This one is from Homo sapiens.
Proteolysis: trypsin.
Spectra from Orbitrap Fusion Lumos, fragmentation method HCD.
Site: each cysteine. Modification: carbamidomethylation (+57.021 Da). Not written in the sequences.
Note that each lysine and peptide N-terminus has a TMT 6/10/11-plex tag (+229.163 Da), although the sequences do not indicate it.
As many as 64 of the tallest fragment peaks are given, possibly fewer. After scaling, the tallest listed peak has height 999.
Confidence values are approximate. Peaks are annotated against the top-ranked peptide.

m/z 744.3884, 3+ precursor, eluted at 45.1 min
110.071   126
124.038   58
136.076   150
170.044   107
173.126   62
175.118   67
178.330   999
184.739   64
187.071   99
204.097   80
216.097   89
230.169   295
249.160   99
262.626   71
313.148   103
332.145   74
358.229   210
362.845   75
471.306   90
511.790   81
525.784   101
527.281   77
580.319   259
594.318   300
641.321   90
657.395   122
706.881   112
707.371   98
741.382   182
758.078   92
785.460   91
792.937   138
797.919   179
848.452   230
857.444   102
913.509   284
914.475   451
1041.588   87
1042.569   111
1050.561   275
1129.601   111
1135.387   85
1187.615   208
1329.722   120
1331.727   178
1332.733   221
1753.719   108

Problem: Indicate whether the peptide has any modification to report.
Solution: No modification to report.

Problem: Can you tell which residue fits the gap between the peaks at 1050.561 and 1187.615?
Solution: The residue mass of histidine (H) is 137.059, which matches the gap of 137.054.

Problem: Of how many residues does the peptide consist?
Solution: Number of residues: 17.

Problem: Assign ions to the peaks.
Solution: 204.097 y2 +NA, 358.229 b1 +Q, 471.306 b2 +L, 657.395 b3 +W, 785.460 b4 +Q, 913.509 b5 +Q, 1050.561 b6 +H, 525.784 b6(2+), 1187.615 b7 +H, 594.318 b7(2+), 706.881 b9(2+) +PQ, 857.444 b12(2+) +SIT, 914.475 b13(2+) +N, 187.071 y2-17, 741.382 b10-18(2+), 797.919 b11-18(2+), 848.452 b12-18(2+), 216.097 internal QS, 313.148 internal PQS, 527.281 internal PQSIT, 641.321 internal PQSITN, 110.071 immonium H, 230.169 tag ion

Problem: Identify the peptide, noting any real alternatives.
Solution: QLWQQHHPQSITNLSNA
Match probability: 99%

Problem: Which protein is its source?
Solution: Protein strawberry notch homolog 1 (SBNO1, A3KN83), residues 1377 to 1393.

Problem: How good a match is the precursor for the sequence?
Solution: The computed m/z is 744.3888; the error is therefore -0.6 ppm.

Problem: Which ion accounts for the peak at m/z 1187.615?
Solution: Ion: b7. m/z: 1187.615. Corresponds to the first 7 residues (QLWQQHH), charge 1+.

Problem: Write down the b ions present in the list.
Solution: b1, b2, b3, b4, b5, b6, b7, b9, b12 and b13.